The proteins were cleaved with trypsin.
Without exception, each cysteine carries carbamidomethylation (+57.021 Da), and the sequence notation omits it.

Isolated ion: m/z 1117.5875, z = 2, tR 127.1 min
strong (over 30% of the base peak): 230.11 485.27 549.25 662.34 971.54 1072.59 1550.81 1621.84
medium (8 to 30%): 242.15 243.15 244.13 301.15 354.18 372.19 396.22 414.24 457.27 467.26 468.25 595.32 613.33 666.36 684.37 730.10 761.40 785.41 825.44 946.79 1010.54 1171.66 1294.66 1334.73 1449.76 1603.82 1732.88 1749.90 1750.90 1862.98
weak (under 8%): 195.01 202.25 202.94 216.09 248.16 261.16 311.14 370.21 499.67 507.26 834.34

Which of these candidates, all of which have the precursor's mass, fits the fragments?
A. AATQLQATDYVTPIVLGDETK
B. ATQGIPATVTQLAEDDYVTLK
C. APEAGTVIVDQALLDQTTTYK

Pick A, AATQLQATDYVTPIVLGDETK. Counting the matched b and y ions gives 19 for A, 2 for B and 2 for C.

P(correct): 99%
Fragment matches: y_2 = 248.16, y_5 = 549.25, y_6 = 662.34, y_7 = 761.40, y_9 = 971.54, y_10 = 1072.59, y_11 = 1171.66, y_12 = 1334.73, y_13 = 1449.76, y_14 = 1550.81, y_15 = 1621.84, y_16 = 1749.90, y_17 = 1862.98, b_3 = 244.13, b_4 = 372.19, b_5 = 485.27, b_6 = 613.33, b_7 = 684.37, b_8 = 785.41, y_15-H2O = 1603.82, y_16-NH3 = 1732.88, b_4-H2O = 354.18, b_5-H2O = 467.26, b_5-NH3 = 468.25, b_6-H2O = 595.32, b_7-H2O = 666.36, a_5 = 457.27, internal-TQ = 230.11, internal-QL = 242.15, internal-ATQ = 301.15, y_16 iso1 = 1750.90